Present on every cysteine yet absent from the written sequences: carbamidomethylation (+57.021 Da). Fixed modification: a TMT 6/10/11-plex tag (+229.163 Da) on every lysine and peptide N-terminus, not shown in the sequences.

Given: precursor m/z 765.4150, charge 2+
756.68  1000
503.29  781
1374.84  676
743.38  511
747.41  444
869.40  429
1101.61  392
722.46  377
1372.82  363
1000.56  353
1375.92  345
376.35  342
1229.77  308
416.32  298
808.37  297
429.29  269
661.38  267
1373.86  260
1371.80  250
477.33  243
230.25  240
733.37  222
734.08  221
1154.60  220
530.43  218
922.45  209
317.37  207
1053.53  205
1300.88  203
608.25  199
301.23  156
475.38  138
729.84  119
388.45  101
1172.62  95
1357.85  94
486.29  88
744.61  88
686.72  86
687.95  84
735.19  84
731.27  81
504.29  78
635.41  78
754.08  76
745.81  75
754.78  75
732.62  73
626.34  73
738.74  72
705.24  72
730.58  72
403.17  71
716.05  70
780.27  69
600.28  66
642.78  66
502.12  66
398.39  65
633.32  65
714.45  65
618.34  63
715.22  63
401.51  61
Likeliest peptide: AQTMFNMTK
Probability correct: 99%
Close rivals: -
Calculated mass: 1528.8148 Da | Precursor error: +0.5 ppm | Matched intensity: 41% | Bond coverage: 8 of 8 | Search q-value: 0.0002 | Source protein: Xanthine dehydrogenase (PAPYR_3035, A0ABQ8USU5) | Precursor neutral mass: 1528.815 Da
Annotation:
| m/z | ion |
|---|---|
| 301.23 | b1 |
| 376.35 | y1 |
| 429.29 | b2 |
| 477.33 | y2 |
| 530.43 | b3 |
| 633.32 | a4 |
| 661.38 | b4 |
| 722.46 | y4 |
| 756.68 | precursor-H2O++ |
| 808.37 | b5 |
| 869.40 | y5 |
| 922.45 | b6 |
| 1000.56 | y6 |
| 1053.53 | b7 |
| 1101.61 | y7 |
| 1154.60 | b8 |
| 1229.77 | y8 |

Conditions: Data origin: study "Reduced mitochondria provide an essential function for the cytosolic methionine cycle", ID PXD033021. The origin of the sample is Paratrimastix pyriformis. Recorded for this sample: material: cells; tmt channels: differential centrifugation subcellular fractions (LOPIT). The digest was prepared with trypsin. Which instrument and fragmentation? Orbitrap Fusion and CID. Expect fragment mass errors of up to 0.5 m/z.